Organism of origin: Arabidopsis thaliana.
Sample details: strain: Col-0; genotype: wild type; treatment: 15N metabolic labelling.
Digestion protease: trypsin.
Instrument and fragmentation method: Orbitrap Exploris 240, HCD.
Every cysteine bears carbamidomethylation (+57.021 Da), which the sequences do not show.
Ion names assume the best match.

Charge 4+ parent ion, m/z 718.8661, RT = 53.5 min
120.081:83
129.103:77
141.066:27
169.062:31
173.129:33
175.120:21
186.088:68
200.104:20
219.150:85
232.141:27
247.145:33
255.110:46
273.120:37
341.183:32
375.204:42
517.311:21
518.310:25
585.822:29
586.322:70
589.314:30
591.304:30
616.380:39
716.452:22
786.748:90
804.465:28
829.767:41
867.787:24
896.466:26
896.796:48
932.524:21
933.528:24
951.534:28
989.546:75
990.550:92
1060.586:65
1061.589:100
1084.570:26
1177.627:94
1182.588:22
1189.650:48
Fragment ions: {"y1 +R": 175.120, "y4 +TIQ": 517.311, "y5 +V": 616.380, "y7 +ST": 804.465, "y8 +F": 951.534, "y10 +PE": 1177.627, "y10^2": 589.314, "y20^3": 786.748, "y21^3 +E": 829.767, "y23^3 +SI": 896.466, "b2 +AN": 186.088, "b3 +S": 273.120, "y8-H2O": 933.528, "b2-NH3": 169.062, "b3-H2O": 255.110, "int DKP": 341.183, "immonium F": 120.081, "y23^3 isotope": 896.796}
Sequence: ANSIEPPRLPDDFDKPEFSTVTIQR
Chance of being right: 90%
Next best: n/a
Modified residues: none
Molecular formula: C127H198N34O42
Calculated monoisotopic mass: 2871.4403 Da
Error: -1.7 ppm
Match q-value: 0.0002
Residues whose order the peaks leave open: A1-N2, P6-K15, P16-E17, S19-T20, T22-Q24